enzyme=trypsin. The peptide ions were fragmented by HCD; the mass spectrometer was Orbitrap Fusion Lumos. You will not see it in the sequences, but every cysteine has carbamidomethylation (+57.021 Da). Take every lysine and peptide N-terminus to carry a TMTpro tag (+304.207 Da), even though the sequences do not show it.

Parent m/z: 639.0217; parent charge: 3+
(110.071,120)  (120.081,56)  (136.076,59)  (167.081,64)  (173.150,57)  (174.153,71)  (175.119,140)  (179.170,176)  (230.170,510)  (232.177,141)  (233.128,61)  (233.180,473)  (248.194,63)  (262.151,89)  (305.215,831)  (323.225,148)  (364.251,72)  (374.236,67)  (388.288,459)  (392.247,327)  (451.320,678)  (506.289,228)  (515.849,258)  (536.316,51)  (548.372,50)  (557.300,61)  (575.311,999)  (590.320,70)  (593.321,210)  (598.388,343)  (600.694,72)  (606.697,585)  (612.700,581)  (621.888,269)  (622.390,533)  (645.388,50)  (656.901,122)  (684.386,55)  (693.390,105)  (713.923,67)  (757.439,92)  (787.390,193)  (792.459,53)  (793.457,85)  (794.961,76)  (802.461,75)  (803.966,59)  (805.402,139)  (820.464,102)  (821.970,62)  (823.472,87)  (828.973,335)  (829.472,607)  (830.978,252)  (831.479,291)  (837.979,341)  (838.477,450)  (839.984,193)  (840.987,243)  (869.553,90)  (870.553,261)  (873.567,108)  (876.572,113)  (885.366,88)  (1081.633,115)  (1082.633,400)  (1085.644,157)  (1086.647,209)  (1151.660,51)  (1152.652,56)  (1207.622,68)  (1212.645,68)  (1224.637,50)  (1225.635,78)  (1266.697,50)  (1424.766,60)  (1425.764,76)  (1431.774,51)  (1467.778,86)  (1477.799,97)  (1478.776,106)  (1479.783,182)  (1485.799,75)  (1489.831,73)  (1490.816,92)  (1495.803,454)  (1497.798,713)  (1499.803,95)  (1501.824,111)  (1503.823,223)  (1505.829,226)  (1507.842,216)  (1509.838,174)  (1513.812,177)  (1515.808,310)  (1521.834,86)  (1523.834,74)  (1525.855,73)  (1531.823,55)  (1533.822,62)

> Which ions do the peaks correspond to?
ion	m/z
y1	451.320
y2	598.388
y3^2	515.849
y5^2	621.888
b1	392.247
b2	506.289
b5	885.366
b3-H3PO4	575.311
b5-H3PO4	787.390
a1	364.251
int. PDK	645.388
int. PDKF	792.459
imm. F	120.081
intact tag	305.215

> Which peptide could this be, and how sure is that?
SNS[Phospho]PDKFK
Probability correct: 99%

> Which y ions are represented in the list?
y1, y2, y3 and y5.

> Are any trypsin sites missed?
1 (after K6).